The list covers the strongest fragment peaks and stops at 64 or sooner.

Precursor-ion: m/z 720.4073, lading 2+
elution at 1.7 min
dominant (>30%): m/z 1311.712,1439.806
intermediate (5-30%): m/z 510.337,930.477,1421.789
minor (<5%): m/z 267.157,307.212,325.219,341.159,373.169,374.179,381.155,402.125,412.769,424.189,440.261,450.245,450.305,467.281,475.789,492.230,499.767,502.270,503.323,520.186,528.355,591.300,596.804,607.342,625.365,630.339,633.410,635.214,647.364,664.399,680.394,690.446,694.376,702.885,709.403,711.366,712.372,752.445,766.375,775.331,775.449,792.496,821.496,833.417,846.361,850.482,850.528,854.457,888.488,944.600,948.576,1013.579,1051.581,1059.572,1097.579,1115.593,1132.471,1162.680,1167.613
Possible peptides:
1. KPVGKPIEVTEDK, probability 99%
Explained intensity: 66%
Cleavages seen: 7 of 12
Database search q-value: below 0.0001
Measured neutral mass: 1438.800 Da
Identified fragments: 307.21 b3-H2O | 325.22 b3 | 373.17 y3-H2O | 492.23 y4 | 510.34 b5 | 591.30 y5 | 647.36 b12++ | 833.42 y7 | 930.48 y8 | 948.58 b9 | 1097.58 y10-H2O | 1115.59 y10 | 1311.71 y12 | 1439.81 parent

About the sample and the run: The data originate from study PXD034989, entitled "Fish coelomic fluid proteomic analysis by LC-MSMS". Digested with trypsin. Spectra from timsTOF Pro.